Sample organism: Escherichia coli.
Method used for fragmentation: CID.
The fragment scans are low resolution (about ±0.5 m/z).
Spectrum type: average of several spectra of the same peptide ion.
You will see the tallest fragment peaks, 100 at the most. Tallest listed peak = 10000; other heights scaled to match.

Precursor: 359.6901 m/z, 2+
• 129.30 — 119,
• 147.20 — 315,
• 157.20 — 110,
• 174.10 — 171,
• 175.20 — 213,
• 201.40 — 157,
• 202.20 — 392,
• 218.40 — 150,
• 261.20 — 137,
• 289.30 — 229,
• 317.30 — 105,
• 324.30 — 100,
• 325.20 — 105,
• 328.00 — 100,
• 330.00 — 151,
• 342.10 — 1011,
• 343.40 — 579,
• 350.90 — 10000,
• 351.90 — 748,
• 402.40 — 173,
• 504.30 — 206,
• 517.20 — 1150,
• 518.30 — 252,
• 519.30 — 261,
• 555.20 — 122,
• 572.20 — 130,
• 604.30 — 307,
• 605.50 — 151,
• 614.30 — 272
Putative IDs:
- NSDIAAK [confident, 99%]
Molecular formula: C29H51N9O12
Calculated mass: 717.3657 Da
Explained intensity: 69%
Bond coverage: 3 of 6
Protein: Fumarate hydratase class I, aerobic (fumA, P0AC33)
Residues: 93-99
Order not fixed by the main ion series: D3-A6
Identified fragments: 147.20 y1 +K, 517.20 y5, 604.30 y6 +S, 202.20 b2 +NS, 350.90 precursor-H2O++, 518.30 y5 13C